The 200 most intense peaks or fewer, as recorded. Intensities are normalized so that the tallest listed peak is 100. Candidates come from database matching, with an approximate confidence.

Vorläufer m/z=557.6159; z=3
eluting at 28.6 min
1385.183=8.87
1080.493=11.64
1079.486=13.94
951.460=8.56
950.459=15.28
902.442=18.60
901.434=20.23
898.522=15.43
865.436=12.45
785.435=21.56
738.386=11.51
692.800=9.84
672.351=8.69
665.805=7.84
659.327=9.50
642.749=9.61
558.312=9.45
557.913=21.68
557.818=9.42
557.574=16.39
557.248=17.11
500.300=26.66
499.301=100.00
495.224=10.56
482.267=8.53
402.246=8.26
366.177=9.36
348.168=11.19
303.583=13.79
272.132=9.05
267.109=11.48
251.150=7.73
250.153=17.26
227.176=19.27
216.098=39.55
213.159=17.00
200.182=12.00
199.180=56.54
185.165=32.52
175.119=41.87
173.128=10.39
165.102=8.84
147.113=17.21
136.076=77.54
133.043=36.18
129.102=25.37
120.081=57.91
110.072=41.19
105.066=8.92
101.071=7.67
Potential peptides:
  LIDLHESGFC[+57.0215]PLNR, very strong
PTMs: carbamidomethylation on C10; Formula: C73H115N21O22S; Precursor error: +0.7 ppm; Intensity explained: 52%; Bonds covered: 8 of 13
Ion assignments:
- imm H, 110.072
- imm F, 120.081
- imm C(cam), 133.043
- y(1), 175.119
- a(2), 199.180
- a(2) isotope, 200.182
- b(2), 227.176
- y(4)++, 250.153
- int(LH), 251.150
- int(HE), 267.109
- y(2)-NH3, 272.132
- int(DLH), 366.177
- y(3), 402.246
- y(4)-NH3, 482.267
- y(4), 499.301
- y(4) isotope, 500.300
- y(5), 659.327
- b(8), 865.436
- y(8), 950.459
- y(8) isotope, 951.460
- y(9), 1079.486
- y(9) isotope, 1080.493

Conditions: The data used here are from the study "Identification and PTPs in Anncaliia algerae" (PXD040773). This sample is of Anncaliia algerae origin. Experimental condition: material: purified polar tubes from germinated spores; extract: total extract: 2.5% SDS with 100 mM DTT. The enzyme used for digestion was trypsin. Peptides were fragmented with HCD and the spectra were recorded on Q Exactive HF.